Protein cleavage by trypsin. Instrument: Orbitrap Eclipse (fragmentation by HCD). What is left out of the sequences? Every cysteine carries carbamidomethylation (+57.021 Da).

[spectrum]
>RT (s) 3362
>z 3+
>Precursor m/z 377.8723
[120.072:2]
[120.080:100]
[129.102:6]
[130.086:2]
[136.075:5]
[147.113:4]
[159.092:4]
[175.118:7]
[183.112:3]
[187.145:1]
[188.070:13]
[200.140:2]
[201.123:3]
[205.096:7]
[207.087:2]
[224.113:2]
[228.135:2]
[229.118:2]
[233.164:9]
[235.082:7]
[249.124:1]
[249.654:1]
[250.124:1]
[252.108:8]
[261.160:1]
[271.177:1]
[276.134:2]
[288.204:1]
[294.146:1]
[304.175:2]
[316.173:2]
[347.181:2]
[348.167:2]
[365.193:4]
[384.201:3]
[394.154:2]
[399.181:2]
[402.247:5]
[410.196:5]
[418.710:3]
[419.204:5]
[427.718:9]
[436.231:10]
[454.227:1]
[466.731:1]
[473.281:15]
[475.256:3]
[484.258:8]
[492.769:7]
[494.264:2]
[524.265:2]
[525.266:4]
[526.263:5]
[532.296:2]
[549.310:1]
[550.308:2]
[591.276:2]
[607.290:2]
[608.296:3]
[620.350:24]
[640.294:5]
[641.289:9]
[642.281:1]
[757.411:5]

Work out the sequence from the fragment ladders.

Precursor: m/z 377.8723; charge: 3+; neutral mass: 1130.595 Da.

y series, C-terminal residue first, counted from water plus a proton (19.018):
y1 175.118: +156.100 = R
y2 288.204: +113.086 = L/I
y3 402.247: +114.043 = N
y4 473.281: +71.034 = A
y5 620.350: +147.069 = F
y6 757.411: +137.061 = H
How far from the last y ion to MH+? 374.19 = a gap of unknown composition

Together the steps give (374.19 Da)HFANLR, with each open stretch written as its mass. I and L are not distinguished.

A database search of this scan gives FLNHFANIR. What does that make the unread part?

The gap of 374.19 is FLN, calculated 374.195.
Whole peptide: calculated 1130.599 Da, measured 1130.595.

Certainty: 0.99
Explained peaks:
* 120.080 = imm F
* 175.118 = y1
* 200.140 = int LN-CO
* 224.113 = int NH-CO
* 228.135 = int LN
* 233.164 = a2
* 252.108 = int NH
* 261.160 = b2
* 271.177 = y2-NH3
* 288.204 = y2
* 365.193 = int LNH
* 399.181 = int NHF
* 402.247 = y3
* 427.718 = y7-NH3++
* 436.231 = y7++
* 473.281 = y4
* 484.258 = y8-NH3++
* 492.769 = y8++
* 620.350 = y5
* 757.411 = y6